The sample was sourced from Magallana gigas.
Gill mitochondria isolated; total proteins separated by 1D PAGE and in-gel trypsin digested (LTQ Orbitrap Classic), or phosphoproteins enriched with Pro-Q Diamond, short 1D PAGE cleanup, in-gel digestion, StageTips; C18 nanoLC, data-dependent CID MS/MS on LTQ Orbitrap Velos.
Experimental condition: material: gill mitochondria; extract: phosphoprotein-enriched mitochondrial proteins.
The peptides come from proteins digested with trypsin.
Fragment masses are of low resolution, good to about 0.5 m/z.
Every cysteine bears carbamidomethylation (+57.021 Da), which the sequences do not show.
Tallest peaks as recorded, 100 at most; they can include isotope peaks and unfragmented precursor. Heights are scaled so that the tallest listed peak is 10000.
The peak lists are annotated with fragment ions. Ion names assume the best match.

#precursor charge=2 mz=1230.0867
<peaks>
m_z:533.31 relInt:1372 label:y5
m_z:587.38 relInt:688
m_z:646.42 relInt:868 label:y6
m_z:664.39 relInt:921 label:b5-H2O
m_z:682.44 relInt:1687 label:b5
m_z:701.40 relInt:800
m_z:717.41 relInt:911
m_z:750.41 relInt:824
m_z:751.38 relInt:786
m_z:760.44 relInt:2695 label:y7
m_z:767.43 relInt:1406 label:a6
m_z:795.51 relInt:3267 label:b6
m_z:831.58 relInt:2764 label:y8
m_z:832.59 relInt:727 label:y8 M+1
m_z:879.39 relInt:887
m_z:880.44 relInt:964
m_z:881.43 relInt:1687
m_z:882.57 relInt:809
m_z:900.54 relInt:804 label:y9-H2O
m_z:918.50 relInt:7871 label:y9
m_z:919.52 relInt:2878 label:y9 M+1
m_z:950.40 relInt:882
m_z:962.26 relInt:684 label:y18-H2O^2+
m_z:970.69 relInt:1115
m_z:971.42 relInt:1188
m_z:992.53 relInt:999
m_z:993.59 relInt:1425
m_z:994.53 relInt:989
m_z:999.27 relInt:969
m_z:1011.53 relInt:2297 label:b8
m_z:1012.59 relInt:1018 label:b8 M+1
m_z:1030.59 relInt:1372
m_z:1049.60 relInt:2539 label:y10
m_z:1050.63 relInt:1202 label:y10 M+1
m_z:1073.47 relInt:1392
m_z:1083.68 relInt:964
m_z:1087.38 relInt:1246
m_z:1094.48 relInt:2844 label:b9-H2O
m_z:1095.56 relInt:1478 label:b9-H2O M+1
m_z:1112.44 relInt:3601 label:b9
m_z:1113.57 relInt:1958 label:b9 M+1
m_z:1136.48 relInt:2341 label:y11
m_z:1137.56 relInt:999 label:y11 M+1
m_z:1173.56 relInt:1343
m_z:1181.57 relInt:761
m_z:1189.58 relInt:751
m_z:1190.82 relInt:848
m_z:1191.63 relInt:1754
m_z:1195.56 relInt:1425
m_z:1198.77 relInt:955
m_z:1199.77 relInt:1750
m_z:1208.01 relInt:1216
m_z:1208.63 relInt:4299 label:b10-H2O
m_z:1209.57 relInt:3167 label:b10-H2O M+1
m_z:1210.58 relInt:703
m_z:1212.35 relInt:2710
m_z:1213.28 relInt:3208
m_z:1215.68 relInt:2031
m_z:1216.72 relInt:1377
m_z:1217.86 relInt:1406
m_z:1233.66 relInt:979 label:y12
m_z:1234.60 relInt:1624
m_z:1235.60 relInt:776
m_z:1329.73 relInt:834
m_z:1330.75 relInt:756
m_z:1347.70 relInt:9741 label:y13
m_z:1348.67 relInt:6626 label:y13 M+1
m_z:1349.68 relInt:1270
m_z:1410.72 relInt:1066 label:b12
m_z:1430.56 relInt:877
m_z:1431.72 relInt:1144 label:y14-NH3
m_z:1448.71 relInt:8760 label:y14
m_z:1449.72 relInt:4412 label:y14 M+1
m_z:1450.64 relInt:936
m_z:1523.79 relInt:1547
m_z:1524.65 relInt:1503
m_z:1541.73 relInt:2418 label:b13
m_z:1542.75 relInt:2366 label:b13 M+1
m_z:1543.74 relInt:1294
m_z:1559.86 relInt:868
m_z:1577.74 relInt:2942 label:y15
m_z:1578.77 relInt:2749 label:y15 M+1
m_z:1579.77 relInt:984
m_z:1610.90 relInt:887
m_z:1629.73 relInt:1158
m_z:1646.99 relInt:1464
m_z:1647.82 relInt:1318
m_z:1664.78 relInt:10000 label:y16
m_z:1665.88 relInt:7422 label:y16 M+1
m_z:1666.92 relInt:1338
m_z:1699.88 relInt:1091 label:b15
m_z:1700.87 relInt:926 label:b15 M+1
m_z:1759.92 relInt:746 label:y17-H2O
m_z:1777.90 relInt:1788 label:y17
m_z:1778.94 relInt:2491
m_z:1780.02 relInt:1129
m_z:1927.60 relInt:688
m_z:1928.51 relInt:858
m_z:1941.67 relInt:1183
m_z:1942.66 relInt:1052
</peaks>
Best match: FEEIYLSETNPSMSANLDTAVK (almost certain, 99%)
Modifications: none
Formula: C107H167N25O39S
Precursor error: +0.6 ppm
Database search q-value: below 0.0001
Residues the ladder does not order: F1-Y5, D18-K22